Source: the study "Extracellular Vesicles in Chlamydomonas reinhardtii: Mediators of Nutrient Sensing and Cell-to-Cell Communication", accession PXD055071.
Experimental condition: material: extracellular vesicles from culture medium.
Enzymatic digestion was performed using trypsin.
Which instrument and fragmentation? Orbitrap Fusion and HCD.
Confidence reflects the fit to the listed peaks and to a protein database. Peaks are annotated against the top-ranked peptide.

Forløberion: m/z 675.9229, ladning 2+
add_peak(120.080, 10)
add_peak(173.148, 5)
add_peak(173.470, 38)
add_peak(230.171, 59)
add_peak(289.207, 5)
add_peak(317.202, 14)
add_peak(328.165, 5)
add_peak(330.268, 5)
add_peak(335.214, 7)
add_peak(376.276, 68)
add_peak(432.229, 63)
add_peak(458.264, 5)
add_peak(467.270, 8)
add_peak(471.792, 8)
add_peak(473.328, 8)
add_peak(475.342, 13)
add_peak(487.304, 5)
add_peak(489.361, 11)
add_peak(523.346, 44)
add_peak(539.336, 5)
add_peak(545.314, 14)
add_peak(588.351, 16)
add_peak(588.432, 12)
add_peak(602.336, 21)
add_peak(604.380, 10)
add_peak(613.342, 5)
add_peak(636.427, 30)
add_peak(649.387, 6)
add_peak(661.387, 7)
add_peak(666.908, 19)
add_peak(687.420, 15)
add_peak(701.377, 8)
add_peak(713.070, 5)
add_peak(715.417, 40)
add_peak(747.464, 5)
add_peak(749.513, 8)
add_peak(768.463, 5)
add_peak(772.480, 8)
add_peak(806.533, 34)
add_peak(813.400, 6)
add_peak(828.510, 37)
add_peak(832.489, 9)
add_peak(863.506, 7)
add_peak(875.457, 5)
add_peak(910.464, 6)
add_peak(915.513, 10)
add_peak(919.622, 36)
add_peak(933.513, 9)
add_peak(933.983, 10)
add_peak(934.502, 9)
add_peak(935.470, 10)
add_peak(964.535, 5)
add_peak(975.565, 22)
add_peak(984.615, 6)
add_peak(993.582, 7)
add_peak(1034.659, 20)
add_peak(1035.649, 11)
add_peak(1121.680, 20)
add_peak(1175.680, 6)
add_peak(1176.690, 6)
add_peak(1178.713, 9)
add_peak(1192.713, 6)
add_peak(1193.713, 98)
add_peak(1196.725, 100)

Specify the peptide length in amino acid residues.
Residues: 8.

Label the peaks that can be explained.
y_1 +K(+229.16) at 376.276; y_2 +F at 523.346; y_3 +I at 636.427; y_4 +L at 749.513; y_5 +G at 806.533; y_6 +L at 919.622; y_7 +D at 1034.659; b_1 +(+229.16)-S at 317.202; b_2 +D at 432.229; b_3 +L at 545.314; b_4 +G at 602.336; b_5 +L at 715.417; b_6 +I at 828.510; b_7 +F at 975.565; a_1 at 289.207; a_5 at 687.420; imm. F at 120.080; whole tag at 230.171

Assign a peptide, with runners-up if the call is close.
1. (+229.16)-SDLGLIFK(+229.16): very high, 99%